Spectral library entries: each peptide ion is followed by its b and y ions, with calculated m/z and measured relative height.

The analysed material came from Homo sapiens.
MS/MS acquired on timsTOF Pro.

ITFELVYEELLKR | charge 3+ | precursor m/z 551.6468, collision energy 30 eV
770.424 / 100 y12^2
491.250 / 96 b4
719.901 / 81 y11^2
581.845 / 80 y9^2
787.467 / 79 y6
525.303 / 73 y8^2
658.425 / 71 y5
703.403 / 58 b6
1049.599 / 50 y8
950.531 / 28 y7
1291.726 / 8 y10

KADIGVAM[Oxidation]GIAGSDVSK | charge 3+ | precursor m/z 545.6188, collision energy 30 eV
584.340 / 100 b6
655.377 / 75 b7
980.472 / 73 y10
776.415 / 72 y8
401.710 / 70 b8^2
663.331 / 70 y7
485.272 / 69 b5
535.272 / 63 y5
428.250 / 61 b4
592.294 / 44 y6
333.213 / 41 y3
859.434 / 36 b9
802.413 / 33 b8

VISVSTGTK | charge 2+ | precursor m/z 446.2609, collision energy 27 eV
792.446 / 100 y8
248.160 / 92 y2
679.362 / 77 y7
493.262 / 69 y5
213.160 / 63 b2
300.192 / 35 b3

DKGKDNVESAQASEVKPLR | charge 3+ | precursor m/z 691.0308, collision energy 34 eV
385.256 / 100 y3
1172.554 / 94 b11
757.384 / 86 b7
612.419 / 84 y5
899.531 / 80 y8
513.351 / 77 y4
828.494 / 73 y7
741.462 / 21 y6

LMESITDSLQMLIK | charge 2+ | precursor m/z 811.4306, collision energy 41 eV
1048.571 / 100 y9
947.523 / 46 y8
374.174 / 34 b3
461.206 / 34 b4
245.132 / 33 b2
832.496 / 30 y7
632.380 / 23 y5
1377.729 / 22 y12
504.321 / 21 y4
745.464 / 20 y6
260.197 / 20 y2
790.365 / 19 b7
1248.687 / 18 y11
1362.664 / 17 b12
675.338 / 16 b6
1161.655 / 16 y10
574.291 / 15 b5
373.281 / 11 y3
1508.770 / 9 y13
1118.540 / 8 b10
877.397 / 7 b8
990.481 / 7 b9
1249.580 / 2 b11

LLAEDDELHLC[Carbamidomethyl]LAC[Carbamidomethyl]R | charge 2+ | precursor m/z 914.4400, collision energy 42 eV
657.309 / 100 b6
542.282 / 70 b5
679.301 / 67 y5
519.271 / 51 y4
929.444 / 38 y7
792.385 / 35 y6
899.436 / 34 b8
1286.598 / 34 y10
1042.528 / 30 y8
1149.579 / 29 b10
1036.495 / 24 b9
1601.705 / 19 y13
786.352 / 11 b7

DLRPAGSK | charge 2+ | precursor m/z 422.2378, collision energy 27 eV
482.272 / 100 b4
459.256 / 82 y5
385.219 / 70 b3
610.331 / 58 b6
615.357 / 58 y6
291.166 / 50 y3
697.363 / 45 b7
728.441 / 30 y7
553.309 / 5 b5